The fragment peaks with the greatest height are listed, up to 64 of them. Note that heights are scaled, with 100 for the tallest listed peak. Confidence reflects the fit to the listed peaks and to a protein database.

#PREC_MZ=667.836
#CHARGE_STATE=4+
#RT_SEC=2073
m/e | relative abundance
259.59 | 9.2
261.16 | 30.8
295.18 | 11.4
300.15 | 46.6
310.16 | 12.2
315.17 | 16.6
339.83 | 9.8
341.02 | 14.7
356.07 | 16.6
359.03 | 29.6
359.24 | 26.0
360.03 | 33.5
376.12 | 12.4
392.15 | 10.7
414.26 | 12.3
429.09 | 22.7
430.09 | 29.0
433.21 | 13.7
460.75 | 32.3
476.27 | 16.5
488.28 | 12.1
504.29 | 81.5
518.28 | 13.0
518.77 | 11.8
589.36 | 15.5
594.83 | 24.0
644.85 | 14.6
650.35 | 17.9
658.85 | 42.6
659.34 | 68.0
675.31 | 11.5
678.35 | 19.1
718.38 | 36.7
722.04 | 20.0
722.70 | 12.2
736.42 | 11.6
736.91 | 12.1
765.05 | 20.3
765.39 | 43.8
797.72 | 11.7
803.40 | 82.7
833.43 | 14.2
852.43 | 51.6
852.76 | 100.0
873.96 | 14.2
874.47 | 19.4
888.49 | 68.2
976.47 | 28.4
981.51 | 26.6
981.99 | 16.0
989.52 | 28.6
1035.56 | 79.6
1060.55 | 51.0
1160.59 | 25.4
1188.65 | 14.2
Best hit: LFDEMASKC[Carbamidomethyl]DALVKADADVLESIK
Match confidence: tentative
Other possibilities: LFDEMASKC[Carbamidomethyl]DALVKADADVIESIK, tentative
Assigned peaks for the first candidate: 261.16 b2; 295.18 y5 2+; 315.17 int(KAD); 376.12 int(DEM); 476.27 y4; 589.36 y5; 594.83 y11 2+; 678.35 y19 3+; 722.04 y20 3+; 736.42 y14 2+; 765.05 y21 3+; 765.39 y21 3+ M+1; 803.40 y22 3+; 852.43 y23 3+; 873.96 y16 2+; 874.47 y16 2+ M+1; 981.51 y18 2+; 989.52 y9; 1060.55 y10; 1188.65 y11
Looks chimeric with: DAIFGLDVPLM[Oxidation]K, charge 2, m/z 667.85; its peaks: 300.15 b3; 504.29 y4; 718.38 y6; 888.49 y8; 1035.56 y9

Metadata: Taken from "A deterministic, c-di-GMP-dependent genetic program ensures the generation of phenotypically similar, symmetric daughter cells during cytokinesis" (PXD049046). The sample was prepared from Myxococcus xanthus. Cells with biotin 100 µM and cephalexin 35 µg/ml for 4 h; RIPA lysis, streptavidin bead enrichment, on-bead trypsin digest, C18 desalting; nanoLC C18 40 min gradient, Orbitrap Exploris 480, data-dependent acquisition. Experimental condition: material: cells; treatment: biotin 100 µM and cephalexin 35 µg/ml; time: 4 h; medium: 1% CTT liquid medium; extract: streptavidin enrichment of biotinylated proteins, on-bead tryptic digest. Peptides were generated by digestion with trypsin. Acquired on Orbitrap Exploris 480 with HCD.